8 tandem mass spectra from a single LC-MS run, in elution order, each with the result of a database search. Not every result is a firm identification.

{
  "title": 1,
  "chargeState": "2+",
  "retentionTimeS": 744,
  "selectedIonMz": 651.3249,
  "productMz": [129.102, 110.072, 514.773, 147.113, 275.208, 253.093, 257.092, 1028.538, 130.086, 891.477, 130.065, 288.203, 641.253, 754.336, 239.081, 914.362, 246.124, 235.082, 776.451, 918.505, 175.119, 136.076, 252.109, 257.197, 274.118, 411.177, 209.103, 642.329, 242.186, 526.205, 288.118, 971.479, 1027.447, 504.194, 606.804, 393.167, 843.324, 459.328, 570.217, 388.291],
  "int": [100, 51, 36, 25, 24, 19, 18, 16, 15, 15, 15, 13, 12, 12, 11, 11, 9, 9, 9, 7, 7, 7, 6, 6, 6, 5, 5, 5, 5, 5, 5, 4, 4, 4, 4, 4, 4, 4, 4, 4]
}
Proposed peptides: {"AW[Oxidation]HDTSEAIKK": "75%", "something else": "25%"}
Fragment annotation: 110.072 H immonium | 129.102 y1-H2O+ | 130.086 y1-NH3+ | 147.113 y1+ | 242.186 internal-IK | 246.124 a2+ | 253.093 internal-HD | 257.197 y2-H2O+ | 274.118 b2+ | 275.208 y2+ | 288.118 internal-SEA | 388.291 y3+ | 393.167 b3-H2O+ | 411.177 b3+ | 459.328 y4+ | 514.773 y9++ | 526.205 b4+ | 606.804 y10-H2O++ | 642.329 precursor-H2O++ | 776.451 y7+ | 843.324 b7+ | 891.477 y8+ | 914.362 b8+ | 1027.447 b9+ | 1028.538 y9+

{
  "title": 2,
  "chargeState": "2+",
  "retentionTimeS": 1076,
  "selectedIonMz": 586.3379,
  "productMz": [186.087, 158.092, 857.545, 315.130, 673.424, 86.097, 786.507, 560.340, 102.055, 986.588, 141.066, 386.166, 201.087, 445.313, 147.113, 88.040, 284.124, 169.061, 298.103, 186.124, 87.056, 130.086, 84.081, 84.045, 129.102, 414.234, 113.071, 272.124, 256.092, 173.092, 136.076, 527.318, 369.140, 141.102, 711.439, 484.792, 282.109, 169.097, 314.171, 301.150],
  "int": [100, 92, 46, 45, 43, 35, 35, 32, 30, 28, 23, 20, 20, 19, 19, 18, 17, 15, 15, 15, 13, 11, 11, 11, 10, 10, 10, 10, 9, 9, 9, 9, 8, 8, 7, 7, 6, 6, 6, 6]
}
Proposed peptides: {"NAEALIDK[Carbamidomethyl]IK": "75%", "something else": "25%"}
Fragment annotation: 84.045 E-H2O immonium | 84.081 K-NH3 immonium | 86.097 L/I immonium | 87.056 a1+ | 88.040 D immonium | 102.055 E immonium | 129.102 y1-H2O+ | 130.086 y1-NH3+ | 147.113 y1+ | 158.092 a2+ | 169.061 b2-NH3+ | 173.092 internal-AE-CO | 186.087 b2+ | 201.087 internal-AE | 272.124 internal-AEA | 298.103 b3-NH3+ | 301.150 internal-DK[Carbamidomethyl] | 314.171 internal-EAL | 315.130 b3+ | 369.140 b4-NH3+ | 386.166 b4+ | 414.234 internal-IDK[Carbamidomethyl] | 445.313 y3+ | 484.792 y8-H2O++ | 527.318 internal-LIDK[Carbamidomethyl] | 560.340 y4+ | 673.424 y5+ | 786.507 y6+ | 857.545 y7+ | 986.588 y8+

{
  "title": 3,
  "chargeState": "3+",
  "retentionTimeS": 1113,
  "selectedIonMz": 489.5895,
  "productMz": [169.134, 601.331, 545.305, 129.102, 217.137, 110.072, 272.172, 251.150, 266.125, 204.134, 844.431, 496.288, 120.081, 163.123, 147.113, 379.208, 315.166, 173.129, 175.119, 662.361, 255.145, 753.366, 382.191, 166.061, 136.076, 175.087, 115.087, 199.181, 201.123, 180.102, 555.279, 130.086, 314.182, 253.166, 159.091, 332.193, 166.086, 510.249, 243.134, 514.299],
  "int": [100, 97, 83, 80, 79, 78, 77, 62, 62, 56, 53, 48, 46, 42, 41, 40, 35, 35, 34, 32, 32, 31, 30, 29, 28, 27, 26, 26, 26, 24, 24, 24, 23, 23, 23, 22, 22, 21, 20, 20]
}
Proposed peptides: {"IMIHQPW[Oxidation]GGVQGK": "70%", "IMIHQP[Oxidation]WGGVQGK": "5%", "something else": "25%"}
Same sequence; the site is what is uncertain.
Fragment annotation (top candidate): 110.072 H immonium | 129.102 y1-H2O+ | 130.086 y1-NH3+ | 147.113 y1+ | 159.091 W immonium | 204.134 y2+ | 217.137 a2+ | 314.182 y3-H2O+ | 315.166 y3-NH3+ | 332.193 y3+ | 379.208 internal-IHQ | 382.191 internal-MIH | 510.249 internal-MIHQ | 545.305 y6+ | 555.279 y10++ | 844.431 y8+

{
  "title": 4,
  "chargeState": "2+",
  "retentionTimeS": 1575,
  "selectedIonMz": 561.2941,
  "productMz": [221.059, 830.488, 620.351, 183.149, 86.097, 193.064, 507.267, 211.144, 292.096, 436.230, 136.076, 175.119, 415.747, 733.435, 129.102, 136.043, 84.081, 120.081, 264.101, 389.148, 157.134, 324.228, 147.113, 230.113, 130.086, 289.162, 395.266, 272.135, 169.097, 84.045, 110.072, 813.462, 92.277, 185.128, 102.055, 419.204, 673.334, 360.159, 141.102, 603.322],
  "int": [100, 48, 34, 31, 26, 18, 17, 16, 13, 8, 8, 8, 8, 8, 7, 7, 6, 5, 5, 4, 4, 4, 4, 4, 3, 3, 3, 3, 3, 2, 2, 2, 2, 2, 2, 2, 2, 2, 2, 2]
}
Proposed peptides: {"M[Dioxidation]GAPILAFNR": "85%", "something else": "15%"}
Error: +3.3 ppm
Explained intensity: 89%
Bond coverage: 8 of 9
Residues the ladder does not order: M1-G2
Fragment annotation: 86.097 L/I immonium | 120.081 F immonium | 136.043 a1+ | 141.102 internal-AP-CO | 157.134 internal-LA-CO | 169.097 internal-AP | 175.119 y1+ | 183.149 internal-PI-CO | 185.128 internal-LA | 193.064 a2+ | 211.144 internal-PI | 221.059 b2+ | 264.101 a3+ | 272.135 y2-NH3+ | 289.162 y2+ | 292.096 b3+ | 324.228 internal-PIL | 389.148 b4+ | 395.266 internal-APIL | 415.747 y7++ | 419.204 y3-NH3+ | 436.230 y3+ | 507.267 y4+ | 603.322 y5-NH3+ | 620.351 y5+ | 733.435 y6+ | 813.462 y7-NH3+ | 830.488 y7+

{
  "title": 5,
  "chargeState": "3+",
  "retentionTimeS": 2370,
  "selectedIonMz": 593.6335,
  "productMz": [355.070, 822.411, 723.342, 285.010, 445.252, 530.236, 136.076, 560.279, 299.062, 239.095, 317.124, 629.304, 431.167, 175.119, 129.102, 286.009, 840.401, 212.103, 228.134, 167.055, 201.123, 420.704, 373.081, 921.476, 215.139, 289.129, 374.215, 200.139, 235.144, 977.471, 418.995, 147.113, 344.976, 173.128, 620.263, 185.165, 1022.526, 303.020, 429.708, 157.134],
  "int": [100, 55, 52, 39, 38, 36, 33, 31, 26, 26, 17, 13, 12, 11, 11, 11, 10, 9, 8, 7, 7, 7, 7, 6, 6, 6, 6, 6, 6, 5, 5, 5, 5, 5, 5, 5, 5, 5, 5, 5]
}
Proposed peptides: {"NW[Oxidation]NVVQTVVYDAAQR": "75%", "something else": "25%"}
Fragment annotation: 136.076 Y immonium | 173.128 internal-TV-CO | 175.119 y1+ | 200.139 internal-VQ-CO | 201.123 internal-TV | 228.134 internal-VQ | 289.129 a2+ | 317.124 b2+ | 374.215 y3+ | 431.167 b3+ | 445.252 y4+ | 530.236 b4+ | 560.279 y5+ | 629.304 b5+ | 723.342 y6+ | 822.411 y7+ | 840.401 b7-H2O+ | 921.476 y8+ | 1022.526 y9+

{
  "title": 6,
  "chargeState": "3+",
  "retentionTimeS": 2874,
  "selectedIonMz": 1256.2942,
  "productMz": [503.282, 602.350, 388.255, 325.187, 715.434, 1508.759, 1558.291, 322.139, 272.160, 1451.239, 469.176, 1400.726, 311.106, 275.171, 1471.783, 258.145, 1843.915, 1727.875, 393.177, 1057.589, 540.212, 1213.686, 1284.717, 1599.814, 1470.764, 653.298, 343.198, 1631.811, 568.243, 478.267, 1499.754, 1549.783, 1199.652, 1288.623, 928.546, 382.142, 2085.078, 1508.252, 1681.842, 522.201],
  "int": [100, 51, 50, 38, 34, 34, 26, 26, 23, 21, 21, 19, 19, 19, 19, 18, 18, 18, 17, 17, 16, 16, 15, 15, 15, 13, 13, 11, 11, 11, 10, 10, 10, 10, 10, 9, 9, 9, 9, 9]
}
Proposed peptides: unassigned

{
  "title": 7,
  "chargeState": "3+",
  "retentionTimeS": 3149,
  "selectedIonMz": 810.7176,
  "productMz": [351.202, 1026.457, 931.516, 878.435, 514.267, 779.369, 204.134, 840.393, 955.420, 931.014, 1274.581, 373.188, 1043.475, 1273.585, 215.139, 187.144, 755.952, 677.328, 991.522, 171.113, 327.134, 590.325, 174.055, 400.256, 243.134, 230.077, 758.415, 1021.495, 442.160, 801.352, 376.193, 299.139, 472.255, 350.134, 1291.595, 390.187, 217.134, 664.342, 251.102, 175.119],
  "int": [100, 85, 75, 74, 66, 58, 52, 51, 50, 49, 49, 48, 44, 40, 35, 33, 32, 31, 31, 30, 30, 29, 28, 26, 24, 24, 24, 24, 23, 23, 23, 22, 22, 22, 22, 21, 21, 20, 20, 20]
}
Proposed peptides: {"IGW[Trp->Kynurenin]DTSHLEFTIADYYYFGK": "80%", "something else": "20%"}
Fragment annotation: 171.113 b2+ | 204.134 y2+ | 350.134 internal-ADY | 351.202 y3+ | 442.160 internal-DYY | 514.267 y4+ | 677.328 y5+ | 801.352 b7+ | 840.393 y6+ | 955.420 y7+ | 1026.457 y8+ | 1043.475 b9+ | 1273.585 b11-H2O+ | 1274.581 b11-H2O+ isotope | 1291.595 b11+

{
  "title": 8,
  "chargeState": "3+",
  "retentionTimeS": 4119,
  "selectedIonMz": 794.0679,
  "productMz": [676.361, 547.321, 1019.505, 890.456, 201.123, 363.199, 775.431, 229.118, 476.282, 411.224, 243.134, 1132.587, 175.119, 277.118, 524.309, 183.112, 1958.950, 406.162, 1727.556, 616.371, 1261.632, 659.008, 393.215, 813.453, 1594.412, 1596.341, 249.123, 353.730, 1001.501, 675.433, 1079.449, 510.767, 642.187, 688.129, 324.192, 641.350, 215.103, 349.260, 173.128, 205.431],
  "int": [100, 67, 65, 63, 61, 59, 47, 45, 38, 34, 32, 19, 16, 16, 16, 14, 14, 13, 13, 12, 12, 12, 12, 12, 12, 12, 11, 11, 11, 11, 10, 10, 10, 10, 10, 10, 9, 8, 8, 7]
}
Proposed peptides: {"EVLSLAETFEEIEN[Deamidated]VEAITSR": "99%"}
Error: +5.3 ppm
Explained intensity: 78%
Bond coverage: 11 of 20
Residues the ladder does not order: E1-V2, L3-E10, T19-S20
Fragment annotation: 175.119 y1+ | 201.123 a2+ | 215.103 internal-N[Deamidated]V | 229.118 b2+ | 243.134 internal-EI | 249.123 internal-TF | 277.118 internal-FE | 324.192 b3-H2O+ | 363.199 y3+ | 406.162 internal-FEE | 411.224 b4-H2O+ | 476.282 y4+ | 524.309 b5-H2O+ | 547.321 y5+ | 676.361 y6+ | 775.431 y7+ | 890.456 y8+ | 1001.501 y9-H2O+ | 1019.505 y9+ | 1132.587 y10+ | 1261.632 y11+

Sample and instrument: Cells separated from substrate by centrifugation, bead-beating lysis, SDS-PAGE with each lane cut into 16 slices, in-gel trypsin digestion, C18 desalting; nanoLC-MS/MS on Q Exactive, 90 min gradient, data-dependent top-10, label-free quantification. Sample details: organism: SEM1b microbial consortium (Ruminiclostridium thermocellum, Coprothermobacter proteolyticus, Methanothermobacter thermautotrophicus and others); material: cells from culture; medium: spruce cellulose medium; time: 13 h. Enzymatic digestion was performed using trypsin. For these measurements the instrument was Q Exactive and fragmentation was done by HCD.